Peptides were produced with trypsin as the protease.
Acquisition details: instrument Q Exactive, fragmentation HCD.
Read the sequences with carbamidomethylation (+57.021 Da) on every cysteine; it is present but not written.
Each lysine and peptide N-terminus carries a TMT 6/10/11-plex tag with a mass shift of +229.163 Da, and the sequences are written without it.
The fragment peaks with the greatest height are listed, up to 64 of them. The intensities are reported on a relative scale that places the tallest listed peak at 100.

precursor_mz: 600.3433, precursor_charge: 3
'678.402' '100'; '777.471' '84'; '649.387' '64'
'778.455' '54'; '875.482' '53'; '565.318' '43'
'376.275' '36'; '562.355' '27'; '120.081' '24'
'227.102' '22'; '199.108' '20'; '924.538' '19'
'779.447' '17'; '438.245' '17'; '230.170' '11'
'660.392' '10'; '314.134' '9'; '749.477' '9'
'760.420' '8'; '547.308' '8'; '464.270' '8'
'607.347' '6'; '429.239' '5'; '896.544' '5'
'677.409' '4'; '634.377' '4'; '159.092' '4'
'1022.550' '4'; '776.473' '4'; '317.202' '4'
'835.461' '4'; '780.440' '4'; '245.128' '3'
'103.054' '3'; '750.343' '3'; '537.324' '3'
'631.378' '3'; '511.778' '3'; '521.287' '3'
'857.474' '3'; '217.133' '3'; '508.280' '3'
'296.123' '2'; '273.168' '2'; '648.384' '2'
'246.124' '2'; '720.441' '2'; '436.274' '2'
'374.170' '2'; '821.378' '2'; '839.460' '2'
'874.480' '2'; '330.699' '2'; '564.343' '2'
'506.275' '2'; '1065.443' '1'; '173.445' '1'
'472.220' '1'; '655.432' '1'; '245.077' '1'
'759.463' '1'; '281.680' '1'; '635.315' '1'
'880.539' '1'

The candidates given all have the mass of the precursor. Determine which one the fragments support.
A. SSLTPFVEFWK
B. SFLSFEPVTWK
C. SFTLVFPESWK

C
Totals of matched b and y ions: 4 for A, 5 for B and 14 for C.

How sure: firm
Fragment ions: 120.081 F immonium; 159.092 W immonium; 199.108 int PE-CO; 217.133 int FP-CO; 227.102 int PE; 230.170 cleaved tag; 245.128 int FP; 273.168 y(2)-NH3++; 281.680 y(2)++; 296.123 int PES-H2O; 314.134 int PES; 317.202 b(1); 374.170 int FPE; 376.275 y(1); 429.239 y(5)-H2O++; 436.274 a(2); 438.245 y(5)++; 464.270 b(2); 511.778 y(6)++; 537.324 a(3); 547.308 b(3)-H2O; 562.355 y(2); 565.318 b(3); 631.378 y(3)-H2O; 649.387 y(3); 660.392 b(4)-H2O; 678.402 b(4); 749.477 a(5); 759.463 b(5)-H2O; 760.420 y(4)-H2O; 777.471 b(5); 857.474 y(5)-H2O; 875.482 y(5); 896.544 a(6); 924.538 b(6); 1022.550 y(6)